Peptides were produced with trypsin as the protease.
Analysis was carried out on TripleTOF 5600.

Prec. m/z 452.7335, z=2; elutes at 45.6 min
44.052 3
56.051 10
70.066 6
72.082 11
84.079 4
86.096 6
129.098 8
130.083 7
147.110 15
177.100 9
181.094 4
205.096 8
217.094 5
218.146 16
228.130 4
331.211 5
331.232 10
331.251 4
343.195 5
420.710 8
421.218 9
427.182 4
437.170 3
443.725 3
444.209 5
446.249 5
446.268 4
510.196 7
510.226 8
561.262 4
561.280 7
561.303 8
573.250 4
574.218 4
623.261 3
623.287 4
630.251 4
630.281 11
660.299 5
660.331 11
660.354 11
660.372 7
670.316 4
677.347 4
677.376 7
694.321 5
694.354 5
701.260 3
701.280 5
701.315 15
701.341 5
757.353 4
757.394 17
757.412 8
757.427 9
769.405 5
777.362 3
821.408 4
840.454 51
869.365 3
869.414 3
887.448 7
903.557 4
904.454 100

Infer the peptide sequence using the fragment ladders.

In neutral form, the 2+ precursor at m/z 452.7335 has a mass of 903.452 Da.

y fragments, read from the C-terminus, starting with one water and one proton (19.018):
y1 147.110: +128.092 = K
y2 218.146: +71.036 = A
y3 331.232: +113.086 = L/I
y4 446.268: +115.036 = D
y5 561.280: +115.012 = D
y6 660.354: +99.074 = V
y7 757.412: +97.058 = P
Last y ion to MH+: 147.05 = M(+15.99)

Peptide: M(ox)PVDDIAK | calculated mass: 903.437 Da. Note that the steps do not separate L from I.

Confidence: confident
Fragment matches: 147.110 (y1), 218.146 (y2), 331.232 (y3), 446.268 (y4), 561.280 (y5), 660.354 (y6), 757.412 (y7), 574.218 (b5), 129.098 (y1-H2O), 130.083 (y1-NH3), 181.094 (b2-CH4SO), 217.094 (a2), 443.725 (prec-H2O^2), 444.209 (prec-NH3^2), 427.182 (internal PVDD), 70.066 (Imm-P), 72.082 (Imm-V), 84.079 (Imm-K-NH3), 86.096 (Imm-L/I)